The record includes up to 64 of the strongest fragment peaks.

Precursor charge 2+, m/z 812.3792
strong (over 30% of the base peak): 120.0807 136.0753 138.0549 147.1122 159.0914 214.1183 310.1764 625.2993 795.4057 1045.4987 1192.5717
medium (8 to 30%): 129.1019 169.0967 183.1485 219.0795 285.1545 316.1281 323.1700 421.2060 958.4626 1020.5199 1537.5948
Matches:
1. VNAM[Oxidation]FSYGIWEYK	confident
Theoretical neutral mass: 1622.7439 Da
Precursor mass error: -0.0 ppm
Order not fixed by the main ion series: V1-N2, G8-I9, W10-E11
Peak assignments: 120.0807 is F immonium; 129.1019 is y1-H2O; 136.0753 is Y immonium; 147.1122 is y1; 159.0914 is W immonium; 214.1183 is b2; 219.0795 is int AM[Oxidation]; 285.1545 is b3; 310.1764 is y2; 316.1281 is int WE; 421.2060 is y3-H2O; 625.2993 is y4; 795.4057 is y6; 958.4626 is y7; 1045.4987 is y8; 1192.5717 is y9

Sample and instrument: Taxon: Flavobacterium johnsoniae. The sample: strain: CJ1827 (streptomycin-resistant derivative of ATCC 17061); material: cell lysate; medium: Casitone Yeast Extract (CYE); extract: anti-GFP co-immunoprecipitation after DSSO cross-linking. Enzyme used for proteolysis: trypsin. Acquisition was done on Q Exactive Plus. Charge deconvolution was applied to those fragments whose charge was readable.